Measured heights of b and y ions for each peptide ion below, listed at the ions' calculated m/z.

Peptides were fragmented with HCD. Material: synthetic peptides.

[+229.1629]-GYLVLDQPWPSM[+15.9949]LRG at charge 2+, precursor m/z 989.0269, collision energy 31
[232.140,2] <y2>|[287.192,12] <b1>|[345.224,3] <y3>|[450.255,26] <b2>|[563.339,36] <b3>|[662.407,40] <b4>
[676.345,10] <y6>|[775.492,18] <b5>|[890.518,100] <b6>|[951.511,2] <b14^2>|[959.477,13] <y8>|[1018.577,25] <b7>
[1087.535,24] <y9>|[1115.630,3] <b8>|[1202.562,3] <y10>|[1301.709,10] <b9>|[1315.646,3] <y11>

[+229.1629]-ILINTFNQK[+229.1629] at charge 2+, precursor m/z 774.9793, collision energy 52
[343.254,100] <b1>|[376.276,14] <y1>|[456.338,52] <b2>|[504.334,5] <y2>|[569.422,12] <b3>|[618.377,3] <y3>
[683.465,8] <b4>|[765.446,1] <y4>|[784.513,2] <b5>

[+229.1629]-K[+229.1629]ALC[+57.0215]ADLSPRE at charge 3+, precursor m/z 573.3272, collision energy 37
[148.060,3] <y1>|[294.218,11] <b1^2>|[329.736,17] <b2^2>|[386.278,15] <b3^2>|[401.214,8] <y3>|[466.294,14] <b4^2>
[488.246,6] <y4>|[501.812,5] <b5^2>|[559.326,100] <b6^2>|[587.428,3] <b1>|[601.330,43] <y5>|[615.868,15] <b7^2>
[658.465,2] <b2>|[659.384,16] <b8^2>|[787.394,5] <y7>|[947.425,6] <y8>|[1060.509,3] <y9>|[1117.644,2] <b6>
[1131.546,5] <y10>

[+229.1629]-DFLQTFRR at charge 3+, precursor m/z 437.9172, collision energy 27
[166.114,4] <y2^2>|[175.119,72] <y1>|[239.648,5] <y3^2>|[290.172,11] <y4^2>|[331.220,3] <y2>|[345.197,38] <b1>
[354.201,10] <y5^2>|[410.743,4] <y6^2>|[478.288,8] <y3>|[484.277,78] <y7^2>|[492.266,100] <b2>|[569.316,39] <b7^2>
[605.350,41] <b3>|[707.395,3] <y5>|[733.408,8] <b4>|[834.456,2] <b5>

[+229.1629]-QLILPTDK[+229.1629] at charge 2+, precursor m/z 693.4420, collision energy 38
[345.205,2] <y4^2>|[358.229,69] <b1>|[376.276,65] <y1>|[471.313,75] <b2>|[491.303,9] <y2>|[584.397,77] <b3>
[592.350,6] <y3>|[689.403,100] <y4>|[697.481,45] <b4>|[802.487,29] <y5>|[895.581,1] <b6>|[915.571,11] <y6>
[1010.608,6] <b7>|[1028.655,9] <y7>

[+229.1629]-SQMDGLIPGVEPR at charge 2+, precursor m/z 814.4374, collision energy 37
[175.119,32] <y1>|[272.172,100] <y2>|[317.202,19] <b1>|[401.214,2] <y3>|[445.261,19] <b2>|[500.283,1] <y4>
[557.304,3] <y5>|[576.301,8] <b3>|[654.357,37] <y6>|[691.328,43] <b4>|[748.350,30] <b5>|[767.441,7] <y7>
[861.434,66] <b6>|[880.525,3] <y8>|[937.547,63] <y9>|[974.518,41] <b7>|[1052.573,10] <y10>|[1128.592,5] <b9>
[1183.614,8] <y11>|[1227.661,3] <b10>|[1311.673,6] <y12>|[1356.703,5] <b11>|[1453.756,5] <b12>

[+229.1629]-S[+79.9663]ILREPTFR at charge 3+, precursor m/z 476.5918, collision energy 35
[175.119,61] <y1>|[260.648,20] <y4^2>|[322.187,11] <y2>|[390.223,34] <b4^2>|[397.169,21] <b1>|[403.219,34] <y6^2>
[423.235,15] <y3>|[454.744,16] <b5^2>|[459.761,24] <y7^2>|[503.270,9] <b6^2>|[510.253,4] <b2>|[516.303,23] <y8^2>
[520.288,100] <y4>|[553.794,7] <b7^2>|[623.337,8] <b3>|[627.328,2] <b8^2>|[649.330,25] <y5>

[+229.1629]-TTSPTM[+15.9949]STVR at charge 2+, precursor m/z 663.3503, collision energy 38
[175.119,58] <y1>|[274.187,9] <y2>|[331.218,30] <b1>|[375.235,12] <y3>|[432.266,20] <b2>|[462.267,10] <y4>
[519.298,100] <b3>|[616.350,16] <b4>|[717.398,23] <b5>|[807.403,6] <y7>|[864.433,4] <b6>|[995.483,6] <y9>
[1052.513,6] <b8>

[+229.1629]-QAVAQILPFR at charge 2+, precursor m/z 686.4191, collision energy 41
[175.119,67] <y1>|[322.187,4] <y2>|[358.229,64] <b1>|[387.237,2] <y6^2>|[419.240,38] <y3>|[429.266,56] <b2>
[472.290,2] <y8^2>|[528.334,57] <b3>|[532.324,14] <y4>|[599.371,53] <b4>|[645.408,7] <y5>|[727.430,100] <b5>
[773.467,6] <y6>|[840.514,26] <b6>|[844.504,16] <y7>|[943.572,11] <y8>|[953.598,8] <b7>|[1014.609,21] <y9>

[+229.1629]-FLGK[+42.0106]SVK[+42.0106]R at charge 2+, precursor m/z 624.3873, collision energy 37
[175.119,100] <y1>|[345.224,10] <y2>|[359.228,9] <b4^2>|[377.239,86] <b1>|[402.744,6] <b5^2>|[444.293,7] <y3>
[490.323,36] <b2>|[531.325,20] <y4>|[547.344,18] <b3>|[701.430,11] <y5>|[717.450,53] <b4>|[758.452,61] <y6>
[804.482,70] <b5>|[871.536,78] <y7>|[903.550,34] <b6>|[1073.656,25] <b7>